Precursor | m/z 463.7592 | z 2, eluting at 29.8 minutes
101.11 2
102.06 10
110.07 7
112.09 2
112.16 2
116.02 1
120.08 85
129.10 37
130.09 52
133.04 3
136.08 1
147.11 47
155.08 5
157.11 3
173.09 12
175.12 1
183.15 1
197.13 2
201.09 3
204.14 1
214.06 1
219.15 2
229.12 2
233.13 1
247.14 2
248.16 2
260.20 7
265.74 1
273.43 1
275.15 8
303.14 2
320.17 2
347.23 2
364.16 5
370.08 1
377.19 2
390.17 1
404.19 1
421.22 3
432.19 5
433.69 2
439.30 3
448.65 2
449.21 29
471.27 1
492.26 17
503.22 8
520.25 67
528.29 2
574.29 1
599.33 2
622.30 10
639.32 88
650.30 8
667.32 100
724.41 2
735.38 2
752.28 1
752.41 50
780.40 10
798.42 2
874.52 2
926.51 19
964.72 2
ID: RYEAFIK
Assignment confidence: firm, 99%
Not ruled out: none close
Modified residues: none; Formula: C44H67N11O11; Mass error: +1.8 ppm; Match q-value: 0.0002
Ion assignments:
- Imm-K, 101.11
- Imm-E, 102.06
- Imm-R-NH3, 112.09
- Imm-F, 120.08
- y_1-H2O, 129.10
- y_1-NH3, 130.09
- Imm-Y, 136.08
- y_1, 147.11
- internal EA-CO, 173.09
- internal EA, 201.09
- y_2, 260.20
- b_2-NH3, 303.14
- b_2, 320.17
- a_3, 421.22
- b_3-NH3, 432.19
- b_3, 449.21
- a_4, 492.26
- b_4-NH3, 503.22
- b_4, 520.25
- a_5, 639.32
- b_5-NH3, 650.30
- b_5, 667.32
- a_6, 752.41
- b_6, 780.40
- precursor, 926.51

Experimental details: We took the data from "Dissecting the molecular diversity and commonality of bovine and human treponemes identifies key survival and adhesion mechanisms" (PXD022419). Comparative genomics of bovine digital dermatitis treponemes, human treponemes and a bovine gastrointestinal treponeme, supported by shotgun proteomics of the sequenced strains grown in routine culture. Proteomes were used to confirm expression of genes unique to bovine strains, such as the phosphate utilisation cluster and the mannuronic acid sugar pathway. Recorded for this sample: organism: Treponema pedis; material: cell pellet. Protein digestion was performed with trypsin. Note that the instrument was Q Exactive.